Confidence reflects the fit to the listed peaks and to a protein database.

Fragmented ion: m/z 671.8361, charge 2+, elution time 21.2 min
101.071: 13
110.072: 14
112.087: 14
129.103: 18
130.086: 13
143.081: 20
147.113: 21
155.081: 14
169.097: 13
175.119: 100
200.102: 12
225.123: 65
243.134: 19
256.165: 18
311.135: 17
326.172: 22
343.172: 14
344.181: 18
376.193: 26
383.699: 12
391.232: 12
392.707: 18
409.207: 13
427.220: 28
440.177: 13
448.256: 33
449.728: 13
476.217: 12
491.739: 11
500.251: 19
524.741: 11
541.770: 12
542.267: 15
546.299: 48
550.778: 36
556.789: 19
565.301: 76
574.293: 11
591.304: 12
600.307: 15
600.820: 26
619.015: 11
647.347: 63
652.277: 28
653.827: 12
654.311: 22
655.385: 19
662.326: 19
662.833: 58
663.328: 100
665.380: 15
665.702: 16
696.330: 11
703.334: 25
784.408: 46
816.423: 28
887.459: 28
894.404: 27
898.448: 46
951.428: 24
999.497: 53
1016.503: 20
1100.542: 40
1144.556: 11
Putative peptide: [Acetyl]-TVTTNHTGISNR, 0.99
Modified residues: acetylation on the N-terminus
Formula: C54H91N19O21
Calculated mass: 1341.6637 Da
Explained intensity: 57%
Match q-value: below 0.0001
Taxon: Frankia alni
Fragment matches: H immonium (110.072), R-NH3 immonium (112.087), y1 (175.119), b2-H2O (225.123), b2 (243.134), b3-H2O (326.172), b3 (344.181), y3 (376.193), y7-H2O++ (383.699), y7++ (392.707), b4-H2O (427.220), y8++ (449.728), y9-NH3++ (491.739), y9++ (500.251), y10-H2O++ (541.770), y10-NH3++ (542.267), y5 (546.299), y10++ (550.778), y11-H2O++ (591.304), y11++ (600.307), y6 (647.347), parent-H2O++ (662.833), parent-NH3++ (663.328), b6 (696.330), y7 (784.408), y8 (898.448), y9 (999.497), y10 (1100.542)
Probably mixed in: QAQEAIEEQAAR (2+), giving b2 (200.102), y5 (574.293), y6 (703.334), y7 (816.423), y8 (887.459), y9 (1016.503), y10 (1144.556)

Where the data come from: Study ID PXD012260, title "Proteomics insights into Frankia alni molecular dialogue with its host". The sample was obtained from Frankia alni ACN14a. Sample details: strain: ACN14a. The sample was digested using trypsin. The peptides were measured on Q Exactive.